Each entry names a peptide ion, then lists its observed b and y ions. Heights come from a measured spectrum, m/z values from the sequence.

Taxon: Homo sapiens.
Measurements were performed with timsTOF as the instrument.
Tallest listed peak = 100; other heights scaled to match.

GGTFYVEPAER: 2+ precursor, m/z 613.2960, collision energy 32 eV
216.098 3 b3
304.162 5 y2
363.166 6 b4
375.199 3 y3
472.251 59 y4
526.230 7 b5
601.294 46 y5
625.298 6 b6
700.362 100 y6
754.341 3 b7
851.393 4 b8
863.426 67 y7
1010.494 13 y8

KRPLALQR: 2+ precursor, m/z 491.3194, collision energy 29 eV
285.203 65 b2
416.262 100 y3
495.340 43 b4
566.377 74 b5
679.461 91 b6
697.436 94 y6
807.520 39 b7

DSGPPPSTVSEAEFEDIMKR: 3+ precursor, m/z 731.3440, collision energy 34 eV
357.140 75 b4
434.254 36 y3
454.193 24 b5
469.742 58 y7²⁺
569.782 54 y9²⁺
634.303 60 y10²⁺
638.278 31 b7
662.365 25 y5
677.819 61 y11²⁺
727.353 41 y12²⁺
739.326 37 b8
777.877 42 y13²⁺
791.408 17 y6
821.393 55 y14²⁺
838.394 61 b9
869.919 24 y15²⁺
918.446 83 y16²⁺
938.476 66 y7
966.972 69 y17²⁺
995.483 100 y18²⁺
1054.469 41 b11
1067.519 20 y8
1267.599 31 y10

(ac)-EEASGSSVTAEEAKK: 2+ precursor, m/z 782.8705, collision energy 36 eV
275.208 56 y2
301.103 54 b2
459.172 61 b4
475.287 67 y4
603.226 76 b6
604.330 51 y5
675.367 34 y6
776.415 43 y7
875.483 51 y8
890.374 26 b9
961.411 72 b10
962.515 19 y9
1106.569 42 y11
1193.601 27 y12
1264.638 100 y13

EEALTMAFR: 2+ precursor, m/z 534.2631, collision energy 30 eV
259.092 16 b2
330.130 24 b3
393.224 21 y3
524.265 38 y4
625.313 100 y5
738.397 29 y6
809.434 49 y7
938.476 15 y8